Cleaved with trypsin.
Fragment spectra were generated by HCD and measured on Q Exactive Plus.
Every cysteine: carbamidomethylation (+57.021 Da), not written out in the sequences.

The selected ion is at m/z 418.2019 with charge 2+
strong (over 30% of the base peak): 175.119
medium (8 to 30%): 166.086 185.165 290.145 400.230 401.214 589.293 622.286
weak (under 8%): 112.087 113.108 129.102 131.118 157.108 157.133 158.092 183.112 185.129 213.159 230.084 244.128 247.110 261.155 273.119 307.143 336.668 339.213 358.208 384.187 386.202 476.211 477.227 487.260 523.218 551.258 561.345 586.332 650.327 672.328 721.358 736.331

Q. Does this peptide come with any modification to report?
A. Yes, report oxidation on M2.

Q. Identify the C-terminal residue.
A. Arginine (R)

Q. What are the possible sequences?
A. VM[+15.9949]LGEDR
ID confidence: high

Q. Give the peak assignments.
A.
* 175.119 = y1
* 589.293 = y5
* 290.145 = y2
* 476.211 = y4
* 386.202 = precursor-CH4SO 2+
* 247.110 = b2
* 672.328 = y6-CH4SO
* 273.119 = y2-NH3
* 736.331 = y6
* 158.092 = y1-NH3
* 183.112 = b2-CH4SO
* 157.108 = y1-H2O
* 112.087 = immonium R-NH3

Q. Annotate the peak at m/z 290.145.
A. You are looking at y2 at m/z 290.145, which corresponds to the last 2 residues (DR), charge 1+.

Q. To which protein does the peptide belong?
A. Haloacid dehalogenase-like hydrolase domain-containing protein (AXG93_2884s1140, A0A176WM60), residues 244 to 250.

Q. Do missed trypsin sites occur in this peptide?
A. None were missed.